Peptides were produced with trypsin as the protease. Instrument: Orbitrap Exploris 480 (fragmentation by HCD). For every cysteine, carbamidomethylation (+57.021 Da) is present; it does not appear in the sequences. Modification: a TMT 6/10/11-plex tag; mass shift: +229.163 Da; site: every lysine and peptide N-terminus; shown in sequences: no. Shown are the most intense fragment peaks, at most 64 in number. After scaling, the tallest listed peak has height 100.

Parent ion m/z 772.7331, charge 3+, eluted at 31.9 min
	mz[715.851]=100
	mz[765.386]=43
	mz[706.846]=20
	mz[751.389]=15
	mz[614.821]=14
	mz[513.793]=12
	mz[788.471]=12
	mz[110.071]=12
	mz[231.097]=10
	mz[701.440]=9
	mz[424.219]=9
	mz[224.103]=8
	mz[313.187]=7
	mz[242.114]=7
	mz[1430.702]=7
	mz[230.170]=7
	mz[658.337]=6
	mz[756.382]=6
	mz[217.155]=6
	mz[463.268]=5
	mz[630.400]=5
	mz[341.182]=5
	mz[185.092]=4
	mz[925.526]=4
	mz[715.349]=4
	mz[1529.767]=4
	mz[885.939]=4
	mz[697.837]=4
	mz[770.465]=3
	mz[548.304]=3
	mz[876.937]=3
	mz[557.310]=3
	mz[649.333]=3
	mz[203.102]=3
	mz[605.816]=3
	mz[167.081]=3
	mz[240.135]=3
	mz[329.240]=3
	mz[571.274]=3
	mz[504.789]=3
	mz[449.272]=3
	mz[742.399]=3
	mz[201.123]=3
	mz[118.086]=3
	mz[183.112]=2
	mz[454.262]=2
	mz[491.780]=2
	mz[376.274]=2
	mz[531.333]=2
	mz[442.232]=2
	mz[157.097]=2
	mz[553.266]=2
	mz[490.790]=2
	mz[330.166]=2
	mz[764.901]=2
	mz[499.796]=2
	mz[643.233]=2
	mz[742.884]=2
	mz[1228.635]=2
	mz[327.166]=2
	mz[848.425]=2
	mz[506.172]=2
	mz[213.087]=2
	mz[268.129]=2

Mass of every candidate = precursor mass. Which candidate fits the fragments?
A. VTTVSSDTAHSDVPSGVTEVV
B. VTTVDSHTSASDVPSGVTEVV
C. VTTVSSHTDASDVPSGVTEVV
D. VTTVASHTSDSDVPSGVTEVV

The answer is D.

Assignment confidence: almost certain, 99%
What each peak is:
* 110.071 = imm. H
* 118.086 = y1
* 157.097 = internal-GV
* 167.081 = internal-PS-H2O
* 183.112 = internal-TV-H2O
* 185.092 = internal-PS
* 201.123 = internal-TV
* 203.102 = internal-TT
* 213.087 = internal-TE-H2O
* 217.155 = y2
* 224.103 = internal-PSG-H2O
* 230.170 = whole tag
* 231.097 = internal-TE
* 242.114 = internal-PSG
* 329.240 = b1
* 330.166 = internal-VTE
* 341.182 = internal-VPSG
* 442.232 = internal-PSGVT
* 454.262 = b7-H2O²⁺
* 463.268 = b7²⁺
* 504.789 = b8-H2O²⁺
* 513.793 = b8²⁺
* 531.333 = b3
* 548.304 = b9-H2O²⁺
* 557.310 = b9²⁺
* 571.274 = internal-PSGVTE
* 605.816 = b10-H2O²⁺
* 614.821 = b10²⁺
* 630.400 = b4
* 649.333 = b11-H2O²⁺
* 658.337 = b11²⁺
* 701.440 = b5
* 706.846 = b12-H2O²⁺
* 715.851 = b12²⁺
* 756.382 = b13-H2O²⁺
* 765.386 = b13²⁺
* 770.465 = b6-H2O
* 788.471 = b6
* 848.425 = b15-H2O²⁺
* 876.937 = b16-H2O²⁺
* 885.939 = b16²⁺
* 925.526 = b7
* 1228.635 = b10
* 1430.702 = b12
* 1529.767 = b13